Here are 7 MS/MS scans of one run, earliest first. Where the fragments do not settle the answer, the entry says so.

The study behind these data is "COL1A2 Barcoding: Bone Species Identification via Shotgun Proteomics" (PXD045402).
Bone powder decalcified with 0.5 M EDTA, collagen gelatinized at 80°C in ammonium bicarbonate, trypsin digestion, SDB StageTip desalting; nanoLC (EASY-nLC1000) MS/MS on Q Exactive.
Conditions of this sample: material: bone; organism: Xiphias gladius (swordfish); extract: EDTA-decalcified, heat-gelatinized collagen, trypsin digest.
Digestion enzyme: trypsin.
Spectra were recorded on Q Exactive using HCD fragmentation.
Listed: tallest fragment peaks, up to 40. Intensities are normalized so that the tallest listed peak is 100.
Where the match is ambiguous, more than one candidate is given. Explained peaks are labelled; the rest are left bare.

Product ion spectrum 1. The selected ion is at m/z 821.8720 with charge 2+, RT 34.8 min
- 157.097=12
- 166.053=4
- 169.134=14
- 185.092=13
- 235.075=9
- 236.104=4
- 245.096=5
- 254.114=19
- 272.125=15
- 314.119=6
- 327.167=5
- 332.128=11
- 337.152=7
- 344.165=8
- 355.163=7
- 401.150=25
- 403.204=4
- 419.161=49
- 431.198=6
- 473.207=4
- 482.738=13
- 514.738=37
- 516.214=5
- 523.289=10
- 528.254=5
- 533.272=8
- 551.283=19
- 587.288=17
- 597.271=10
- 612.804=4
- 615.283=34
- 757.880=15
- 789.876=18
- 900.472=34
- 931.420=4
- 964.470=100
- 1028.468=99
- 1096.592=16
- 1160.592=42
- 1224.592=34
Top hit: not identified
Neutral mass: 1641.729 Da

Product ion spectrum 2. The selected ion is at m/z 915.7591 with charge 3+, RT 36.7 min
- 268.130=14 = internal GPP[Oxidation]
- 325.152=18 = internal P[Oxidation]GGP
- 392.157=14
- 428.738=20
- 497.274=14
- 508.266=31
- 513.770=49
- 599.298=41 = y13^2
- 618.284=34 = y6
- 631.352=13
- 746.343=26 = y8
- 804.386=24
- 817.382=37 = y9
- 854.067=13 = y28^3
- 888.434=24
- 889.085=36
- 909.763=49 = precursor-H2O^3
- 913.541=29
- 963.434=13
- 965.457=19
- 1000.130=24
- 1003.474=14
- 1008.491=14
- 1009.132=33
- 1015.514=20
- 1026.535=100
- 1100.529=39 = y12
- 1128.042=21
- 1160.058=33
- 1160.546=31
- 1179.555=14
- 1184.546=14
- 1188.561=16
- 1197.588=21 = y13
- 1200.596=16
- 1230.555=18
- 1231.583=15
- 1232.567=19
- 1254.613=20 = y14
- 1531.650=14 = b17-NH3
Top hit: QGP[Oxidation]GGPSGERGPP[Oxidation]GPMGPP[Oxidation]GLAGAP[Oxidation]GESGR
Match probability: 15%
Other possibilities: QGPGGPSGERGPP[Oxidation]GP[Oxidation]MGPP[Oxidation]GLAGAP[Oxidation]GESGR (5%); QGPGGPSGERGPP[Oxidation]GPM[Oxidation]GPP[Oxidation]GLAGAP[Oxidation]GESGR (5%); something unlisted (75%)
Neutral mass: 2744.255 Da

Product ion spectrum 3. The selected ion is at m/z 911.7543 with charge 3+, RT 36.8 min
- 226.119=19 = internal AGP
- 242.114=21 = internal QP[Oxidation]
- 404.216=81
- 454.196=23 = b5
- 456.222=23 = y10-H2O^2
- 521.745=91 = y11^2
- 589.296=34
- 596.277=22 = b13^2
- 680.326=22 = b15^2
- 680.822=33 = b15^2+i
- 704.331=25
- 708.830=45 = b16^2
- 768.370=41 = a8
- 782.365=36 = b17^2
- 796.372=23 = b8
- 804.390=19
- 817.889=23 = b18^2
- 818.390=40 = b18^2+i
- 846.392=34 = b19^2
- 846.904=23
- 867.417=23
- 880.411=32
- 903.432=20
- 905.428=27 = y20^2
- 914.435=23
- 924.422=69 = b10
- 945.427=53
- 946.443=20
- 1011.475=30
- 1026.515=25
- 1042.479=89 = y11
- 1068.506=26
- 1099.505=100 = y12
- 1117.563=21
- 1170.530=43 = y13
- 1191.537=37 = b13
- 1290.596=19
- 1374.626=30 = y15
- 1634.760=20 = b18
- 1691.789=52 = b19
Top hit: GPP[Oxidation]GERGEAGPP[Oxidation]GPAGFAGP[Oxidation]P[Oxidation]GADGQP[Oxidation]GAK
Match probability: 35%
Other possibilities: something unlisted (65%)
Neutral mass: 2732.241 Da

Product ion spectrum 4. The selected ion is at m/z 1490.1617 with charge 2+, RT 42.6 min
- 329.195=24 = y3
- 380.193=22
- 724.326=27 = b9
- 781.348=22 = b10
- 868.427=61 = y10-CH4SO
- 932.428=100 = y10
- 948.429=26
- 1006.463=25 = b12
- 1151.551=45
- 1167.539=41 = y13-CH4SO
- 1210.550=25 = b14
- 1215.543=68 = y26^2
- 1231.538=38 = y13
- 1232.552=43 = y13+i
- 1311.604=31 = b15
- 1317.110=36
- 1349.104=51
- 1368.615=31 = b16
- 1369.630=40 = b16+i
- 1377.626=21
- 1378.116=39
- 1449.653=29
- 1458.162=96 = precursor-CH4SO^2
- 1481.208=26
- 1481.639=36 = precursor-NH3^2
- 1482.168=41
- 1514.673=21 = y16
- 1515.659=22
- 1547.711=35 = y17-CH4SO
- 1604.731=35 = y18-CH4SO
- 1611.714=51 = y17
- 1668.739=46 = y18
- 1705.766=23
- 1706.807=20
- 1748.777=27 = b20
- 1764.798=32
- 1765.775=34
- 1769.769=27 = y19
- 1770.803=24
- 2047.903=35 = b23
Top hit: GPP[Oxidation]GPAGSSGPQGFTGPPGEP[Oxidation]GEAGASGP[Oxidation]M[Oxidation]GPR
Match probability: 30%
Other possibilities: something unlisted (70%)
Neutral mass: 2978.309 Da

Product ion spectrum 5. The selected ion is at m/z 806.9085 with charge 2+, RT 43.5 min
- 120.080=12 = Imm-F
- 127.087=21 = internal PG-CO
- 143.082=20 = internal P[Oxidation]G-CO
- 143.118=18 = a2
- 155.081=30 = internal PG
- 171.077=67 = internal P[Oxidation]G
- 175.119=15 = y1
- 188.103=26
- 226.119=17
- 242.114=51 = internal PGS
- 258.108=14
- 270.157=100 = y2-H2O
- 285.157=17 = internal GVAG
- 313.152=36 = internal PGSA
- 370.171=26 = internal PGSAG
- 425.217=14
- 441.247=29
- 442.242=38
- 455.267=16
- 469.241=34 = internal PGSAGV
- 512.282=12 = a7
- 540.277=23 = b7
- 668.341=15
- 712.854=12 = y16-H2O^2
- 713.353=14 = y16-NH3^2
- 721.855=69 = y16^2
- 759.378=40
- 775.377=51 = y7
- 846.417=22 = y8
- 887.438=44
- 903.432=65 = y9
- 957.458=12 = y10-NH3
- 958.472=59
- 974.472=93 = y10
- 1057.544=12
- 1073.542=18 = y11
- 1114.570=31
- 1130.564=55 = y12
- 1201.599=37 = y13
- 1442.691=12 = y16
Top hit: GLPGSAGVAGAP[Oxidation]GFP[Oxidation]GP[Oxidation]R
Match probability: 65%
Other possibilities: GLP[Oxidation]GSAGVAGAP[Oxidation]GFP[Oxidation]GPR (5%); something unlisted (30%)
Neutral mass: 1611.802 Da

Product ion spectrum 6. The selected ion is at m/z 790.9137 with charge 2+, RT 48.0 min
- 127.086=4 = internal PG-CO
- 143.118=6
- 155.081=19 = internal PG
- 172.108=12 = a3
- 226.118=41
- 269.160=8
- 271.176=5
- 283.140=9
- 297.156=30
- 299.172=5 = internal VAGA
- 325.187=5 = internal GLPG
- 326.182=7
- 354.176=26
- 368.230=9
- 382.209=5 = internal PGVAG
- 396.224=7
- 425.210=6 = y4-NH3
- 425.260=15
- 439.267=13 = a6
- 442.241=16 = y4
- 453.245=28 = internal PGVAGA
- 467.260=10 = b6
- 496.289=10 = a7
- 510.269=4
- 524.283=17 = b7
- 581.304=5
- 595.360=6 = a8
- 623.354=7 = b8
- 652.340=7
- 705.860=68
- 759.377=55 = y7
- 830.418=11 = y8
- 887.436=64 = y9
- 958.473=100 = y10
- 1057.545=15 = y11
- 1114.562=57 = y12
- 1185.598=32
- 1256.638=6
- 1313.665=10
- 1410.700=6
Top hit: GAAGLPGVAGAP[Oxidation]GFP[Oxidation]GPR
Match probability: 20%
Other possibilities: GAAGPLGVAGAP[Oxidation]GFP[Oxidation]GPR (15%); something unlisted (65%)
Neutral mass: 1579.813 Da

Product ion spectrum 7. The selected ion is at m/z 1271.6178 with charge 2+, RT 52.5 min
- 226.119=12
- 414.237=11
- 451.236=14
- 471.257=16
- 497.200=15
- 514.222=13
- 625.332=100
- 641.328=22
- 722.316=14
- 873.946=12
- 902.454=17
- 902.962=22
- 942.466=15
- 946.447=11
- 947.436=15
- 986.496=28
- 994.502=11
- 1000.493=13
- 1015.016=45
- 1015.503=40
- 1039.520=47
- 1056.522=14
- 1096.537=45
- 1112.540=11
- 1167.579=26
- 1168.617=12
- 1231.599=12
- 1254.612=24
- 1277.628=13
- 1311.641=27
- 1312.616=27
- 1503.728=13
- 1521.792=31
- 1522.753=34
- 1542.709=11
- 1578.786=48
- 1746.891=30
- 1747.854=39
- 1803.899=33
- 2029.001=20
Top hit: no peptide assigned
Neutral mass: 2541.221 Da